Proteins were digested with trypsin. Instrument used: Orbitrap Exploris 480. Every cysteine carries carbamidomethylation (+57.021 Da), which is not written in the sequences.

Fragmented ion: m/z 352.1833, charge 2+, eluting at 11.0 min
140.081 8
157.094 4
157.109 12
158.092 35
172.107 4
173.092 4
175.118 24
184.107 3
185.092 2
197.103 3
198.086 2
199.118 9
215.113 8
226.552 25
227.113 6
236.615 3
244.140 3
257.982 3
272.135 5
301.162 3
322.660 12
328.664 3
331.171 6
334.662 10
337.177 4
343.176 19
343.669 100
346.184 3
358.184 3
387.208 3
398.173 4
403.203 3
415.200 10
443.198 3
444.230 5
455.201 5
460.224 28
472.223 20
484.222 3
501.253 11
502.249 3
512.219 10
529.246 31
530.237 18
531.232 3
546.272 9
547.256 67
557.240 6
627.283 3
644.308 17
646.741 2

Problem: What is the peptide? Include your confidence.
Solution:
- RSGGGGGR (0.99)

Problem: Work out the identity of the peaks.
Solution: 175.118 y1 +R | 346.184 y4 +GGG | 403.203 y5 +G | 460.224 y6 +G | 547.256 y7 +S | 244.140 b2 +RS | 301.162 b3 +G | 358.184 b4 +G | 415.200 b5 +G | 472.223 b6 +G | 236.615 b6^2 | 529.246 b7 +G | 157.109 y1-H2O | 158.092 y1-NH3 | 215.113 y2-NH3 | 272.135 y3-NH3 | 443.198 y6-NH3 | 530.237 y7-NH3 | 227.113 b2-NH3 | 398.173 b5-NH3 | 455.201 b6-NH3 | 512.219 b7-NH3 | 387.208 a5 | 444.230 a6 | 501.253 a7 | 343.176 p-H2O^2 | 343.669 p-NH3^2

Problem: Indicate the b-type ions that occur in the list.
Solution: b2, b3, b4, b5, b6 and b7.